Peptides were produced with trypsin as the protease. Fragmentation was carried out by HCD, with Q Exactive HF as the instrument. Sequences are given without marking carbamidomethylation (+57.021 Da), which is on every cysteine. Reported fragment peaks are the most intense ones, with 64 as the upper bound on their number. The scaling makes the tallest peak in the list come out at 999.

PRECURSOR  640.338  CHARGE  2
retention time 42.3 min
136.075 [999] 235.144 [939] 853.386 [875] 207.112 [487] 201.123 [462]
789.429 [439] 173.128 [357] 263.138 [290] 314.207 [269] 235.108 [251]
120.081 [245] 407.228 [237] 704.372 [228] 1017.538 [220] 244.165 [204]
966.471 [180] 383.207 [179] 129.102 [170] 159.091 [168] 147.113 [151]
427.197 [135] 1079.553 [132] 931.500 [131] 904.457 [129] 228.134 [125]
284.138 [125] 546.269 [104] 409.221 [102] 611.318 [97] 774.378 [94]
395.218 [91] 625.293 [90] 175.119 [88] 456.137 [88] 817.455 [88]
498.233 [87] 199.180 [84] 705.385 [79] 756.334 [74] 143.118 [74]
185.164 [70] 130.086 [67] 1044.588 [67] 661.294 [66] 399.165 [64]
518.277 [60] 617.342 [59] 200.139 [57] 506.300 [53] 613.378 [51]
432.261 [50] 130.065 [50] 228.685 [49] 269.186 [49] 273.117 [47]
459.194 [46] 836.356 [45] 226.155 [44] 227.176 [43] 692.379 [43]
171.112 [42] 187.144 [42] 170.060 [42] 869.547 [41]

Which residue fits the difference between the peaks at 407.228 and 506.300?
Observed 99.072, residue mass 99.068, matched to valine (V).

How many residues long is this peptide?
Residues: 10.

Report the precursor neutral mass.
(m/z − 1.00728) × 2 = 1278.661 Da.

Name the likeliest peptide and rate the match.
YVIDPWVYPK
ID confidence: 0.99
Not ruled out: -

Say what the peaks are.
147.113 y(1)
244.165 y(2)
407.228 y(3)
506.300 y(4)
692.379 y(5)
789.429 y(6)
395.218 y(6)++
904.457 y(7)
1017.538 y(8)
263.138 b(2)
774.378 b(6)
129.102 y(1)-H2O
130.086 y(1)-NH3
226.155 y(2)-H2O
235.144 a(2)
383.207 internal PWV
399.165 internal DPW
498.233 internal DPWV
546.269 internal PWVY
136.075 imm(Y)
159.091 imm(W)

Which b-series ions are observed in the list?
b2 and b6.